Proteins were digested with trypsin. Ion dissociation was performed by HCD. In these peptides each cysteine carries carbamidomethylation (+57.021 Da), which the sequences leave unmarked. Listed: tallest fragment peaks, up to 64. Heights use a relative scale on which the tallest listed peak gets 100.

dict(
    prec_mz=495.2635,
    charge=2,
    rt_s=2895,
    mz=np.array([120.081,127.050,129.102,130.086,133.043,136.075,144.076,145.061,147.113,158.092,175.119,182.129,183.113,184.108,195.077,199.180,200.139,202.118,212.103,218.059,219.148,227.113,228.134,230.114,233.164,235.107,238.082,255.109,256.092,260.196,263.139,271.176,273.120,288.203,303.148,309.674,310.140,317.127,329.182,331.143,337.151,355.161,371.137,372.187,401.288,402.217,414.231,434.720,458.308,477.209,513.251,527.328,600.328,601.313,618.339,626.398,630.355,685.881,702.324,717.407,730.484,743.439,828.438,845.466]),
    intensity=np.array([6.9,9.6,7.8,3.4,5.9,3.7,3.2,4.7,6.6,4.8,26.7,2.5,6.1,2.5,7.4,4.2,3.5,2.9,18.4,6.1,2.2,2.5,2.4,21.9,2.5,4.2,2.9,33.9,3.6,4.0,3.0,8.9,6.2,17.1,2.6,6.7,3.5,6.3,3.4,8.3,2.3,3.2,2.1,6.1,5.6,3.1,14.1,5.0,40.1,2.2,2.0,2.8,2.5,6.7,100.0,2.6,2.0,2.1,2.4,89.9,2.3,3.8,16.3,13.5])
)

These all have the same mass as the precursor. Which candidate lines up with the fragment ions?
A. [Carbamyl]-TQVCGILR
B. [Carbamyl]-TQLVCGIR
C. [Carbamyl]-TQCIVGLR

It's A: [Carbamyl]-TQVCGILR.

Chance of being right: 99%
Fragment ions:
| m/z | ion |
|---|---|
| 618.339 | y(5) |
| 717.407 | y(6) |
| 458.308 | y(4) |
| 255.109 | b(2)-H2O |
| 175.119 | y(1) |
| 288.203 | y(2) |
| 828.438 | y(7)-NH3 |
| 845.466 | y(7) |
| 271.176 | y(2)-NH3 |
| 331.143 | int(CGI) |
| 309.674 | y(5) 2+ |
| 601.313 | y(5)-NH3 |
| 317.127 | int(VCG) |
| 273.120 | b(2) |
| 218.059 | int(CG) |
| 372.187 | b(3) |
| 133.043 | C(cam) immonium |
| 401.288 | y(3) |
| 158.092 | y(1)-NH3 |
| 145.061 | b(1) |
| 256.092 | b(2)-NH3 |
| 200.139 | int(QV-CO) |
| 355.161 | b(3)-NH3 |
| 702.324 | b(6) |
| 228.134 | int(QV) |